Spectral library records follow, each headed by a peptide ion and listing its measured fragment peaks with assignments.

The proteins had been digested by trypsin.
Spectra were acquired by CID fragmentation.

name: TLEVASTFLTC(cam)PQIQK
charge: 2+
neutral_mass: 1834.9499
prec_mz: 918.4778
mz_values: [84.080,102.054,147.112,187.142,215.138,229.117,239.152,243.133,258.143,275.171,344.179,367.233,385.239,388.253,401.199,415.215,415.254,416.209,441.232,443.248,445.227,469.266,486.286,496.271,514.284,573.308,583.307,589.291,601.318,603.315,613.311,613.362,666.340,678.265,684.355,702.365,756.368,766.292,773.389,811.918,812.401,813.414,831.418,841.411,849.431,874.439,900.461,901.478,909.464,945.503,962.511,987.523,1063.558,1064.576,1079.527,1134.584,1206.578,1223.592,1235.643,1322.667,1393.708,1394.701,1492.772,1622.819]
intensity_values: [87,68,260,576,466,92,69,61,259,411,999,143,67,128,70,143,208,82,92,420,65,82,71,332,473,107,124,89,258,123,92,748,136,62,144,73,78,109,505,89,102,105,148,60,158,645,95,69,110,61,222,406,65,67,78,294,86,62,268,366,214,230,74,122]
annotation: ["imm. K-NH3","imm. E","y1","a2","b2","internal-EV",null,"internal-LE","y2-NH3","y2","b3",null,null,"y3",null,null,"a4",null,null,"b4",null,null,"a5","b5-H2O","b5",null,"b6-H2O",null,"b6",null,null,"y5",null,null,"b7-H2O","b7","y6-NH3",null,"y6",null,null,null,"b8-H2O",null,"b8","y7",null,null,"precursor-H2O²⁺",null,"b9","y8","b10",null,null,"y9",null,"b11","y10","y11","y12","y12 13C","y13",null]
Certainty: near certain